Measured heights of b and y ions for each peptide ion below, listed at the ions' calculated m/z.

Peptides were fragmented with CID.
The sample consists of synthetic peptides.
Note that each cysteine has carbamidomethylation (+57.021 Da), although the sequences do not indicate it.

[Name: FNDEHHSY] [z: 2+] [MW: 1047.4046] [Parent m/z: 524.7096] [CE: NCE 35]
182.08; 173 "y1+"
262.12; 459 "b2+"
269.11; 357 "y2+"
336.64; 31 "y5++"
377.15; 306 "b3+"
390.66; 102 "b6++"
394.15; 102 "y6++"
406.17; 296 "y3+"
434.17; 999 "b7++"
451.18; 775 "y7++"
506.19; 418 "b4+"
543.23; 265 "y4+"
643.25; 184 "b5+"
672.27; 285 "y5+"
780.31; 540 "b6+"
787.30; 999 "y6+"
867.34; 112 "b7+"
901.34; 173 "y7+"
END

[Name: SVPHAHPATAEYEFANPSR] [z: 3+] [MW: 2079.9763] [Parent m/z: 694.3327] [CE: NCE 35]
346.18; 27 "y6++"
359.20; 346 "y3+"
399.21; 53 "b8++"
449.73; 40 "b9++"
473.25; 480 "y4+"
485.25; 53 "b10++"
492.26; 80 "b5+"
544.28; 493 "y5+"
549.77; 400 "b11++"
629.32; 120 "b6+"
631.30; 440 "b12++"
642.80; 27 "y11++"
678.31; 13 "y12++"
691.35; 27 "y6+"
726.84; 173 "y13++"
769.36; 519 "b14++"
797.41; 67 "b8+"
804.88; 732 "b15++"
820.39; 413 "y7+"
830.89; 53 "y15++"
861.90; 653 "b16++"
898.45; 13 "b9+"
899.42; 40 "y16++"
910.42; 40 "b17++"
947.95; 999 "y17++"
953.94; 67 "b18++"
969.49; 40 "b10+"
983.46; 240 "y8+"
1098.53; 80 "b11+"
1112.50; 80 "y9+"
1183.54; 27 "y10+"
1261.60; 13 "b12+"
1284.59; 40 "y11+"
1390.64; 13 "b13+"
END

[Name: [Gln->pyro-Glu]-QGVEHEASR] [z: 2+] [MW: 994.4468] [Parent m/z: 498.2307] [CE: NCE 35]
175.12; 80 "y1+"
262.15; 170 "y2+"
268.13; 80 "b3+"
300.15; 679 "y5++"
333.19; 629 "y3+"
364.67; 70 "y6++"
397.17; 20 "b4+"
414.20; 70 "y7++"
442.71; 20 "y8++"
462.23; 999 "y4+"
534.23; 470 "b5+"
599.29; 609 "y5+"
663.27; 400 "b6+"
728.33; 100 "y6+"
734.31; 170 "b7+"
821.34; 60 "b8+"
END

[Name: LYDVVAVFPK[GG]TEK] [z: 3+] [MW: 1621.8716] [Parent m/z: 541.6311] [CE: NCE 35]
276.16; 10 "y2+"
277.15; 170 "b2+"
358.70; 340 "y5++"
377.20; 40 "y3+"
392.18; 60 "b3+"
432.23; 450 "y6++"
481.77; 80 "y7++"
491.25; 40 "b4+"
517.29; 70 "y8++"
566.82; 170 "y9++"
590.32; 40 "b5+"
616.36; 100 "y10++"
619.34; 30 "y4+"
661.36; 160 "b6+"
673.87; 919 "y11++"
674.37; 999 "b11++"
716.39; 669 "y5+"
738.89; 20 "b12++"
755.40; 230 "y12++"
760.42; 360 "b7+"
863.46; 270 "y6+"
907.49; 40 "b8+"
962.53; 50 "y7+"
1033.57; 50 "y8+"
END

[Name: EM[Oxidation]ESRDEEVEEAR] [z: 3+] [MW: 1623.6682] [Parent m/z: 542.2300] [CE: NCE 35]
175.12; 30 "y1+"
246.16; 160 "y2+"
252.62; 30 "y4++"
277.09; 10 "b2+"
302.16; 180 "y5++"
375.20; 330 "y3+"
406.13; 20 "b3+"
447.17; 20 "b7++"
488.71; 70 "y8++"
493.16; 20 "b4+"
504.24; 999 "y4+"
511.69; 60 "b8++"
561.22; 40 "b9++"
566.77; 70 "y9++"
603.31; 410 "y5+"
610.28; 170 "y10++"
625.75; 20 "b10++"
674.80; 260 "y11++"
690.27; 50 "b11++"
732.35; 140 "y6+"
748.32; 20 "y12++"
861.39; 20 "y7+"
1022.37; 10 "b8+"
END

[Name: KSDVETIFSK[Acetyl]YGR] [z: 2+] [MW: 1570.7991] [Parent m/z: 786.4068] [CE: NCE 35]
232.14; 20 "y2+"
331.16; 70 "b3+"
387.21; 10 "b7++"
395.20; 110 "y3+"
430.23; 60 "b4+"
559.27; 120 "b5+"
565.31; 150 "y4+"
621.33; 10 "y10++"
652.34; 440 "y5+"
660.32; 90 "b6+"
722.36; 20 "y12++"
773.40; 270 "b7+"
799.41; 999 "y6+"
912.49; 360 "y7+"
920.47; 140 "b8+"
1007.50; 50 "b9+"
1013.54; 719 "y8+"
1142.58; 659 "y9+"
1177.61; 70 "b10+"
1241.65; 320 "y10+"
1340.67; 50 "b11+"
1356.68; 220 "y11+"
1397.69; 30 "b12+"
1443.71; 440 "y12+"
END

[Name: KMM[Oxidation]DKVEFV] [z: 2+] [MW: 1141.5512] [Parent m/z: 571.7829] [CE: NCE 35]
260.14; 44 "b2+"
265.15; 373 "y2+"
325.65; 44 "b5++"
375.19; 44 "b6++"
394.20; 66 "y3+"
407.18; 77 "b3+"
439.71; 154 "b7++"
442.22; 11 "y7++"
493.27; 22 "y4+"
507.74; 44 "y8++"
513.24; 999 "b8++"
522.21; 746 "b4+"
621.36; 154 "y5+"
650.30; 121 "b5+"
736.39; 77 "y6+"
749.37; 209 "b6+"
878.41; 472 "b7+"
883.42; 132 "y7+"
1014.46; 296 "y8+"
1025.48; 33 "b8+"
END

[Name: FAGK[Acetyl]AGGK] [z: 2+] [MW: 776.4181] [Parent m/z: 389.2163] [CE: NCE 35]
147.11; 150 "y1+"
204.13; 20 "y2+"
219.11; 270 "b2+"
261.16; 60 "y3+"
276.13; 60 "b3+"
280.16; 10 "y6++"
315.68; 20 "y7++"
332.19; 190 "y4+"
446.24; 50 "b4+"
502.30; 529 "y5+"
517.28; 30 "b5+"
559.32; 999 "y6+"
574.30; 10 "b6+"
630.36; 200 "y7+"
631.32; 120 "b7+"
END

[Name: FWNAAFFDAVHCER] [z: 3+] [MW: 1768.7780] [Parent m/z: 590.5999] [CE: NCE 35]
175.12; 20 "y1+"
301.13; 20 "y4++"
334.15; 160 "b2+"
386.18; 10 "y6++"
443.70; 20 "y7++"
448.20; 40 "b3+"
464.19; 20 "y3+"
517.23; 40 "y8++"
519.24; 40 "b4+"
601.25; 40 "y4+"
626.28; 220 "y10++"
661.80; 190 "y11++"
700.32; 10 "y5+"
718.82; 999 "y12++"
771.36; 20 "y6+"
811.86; 110 "y13++"
886.38; 10 "y7+"
END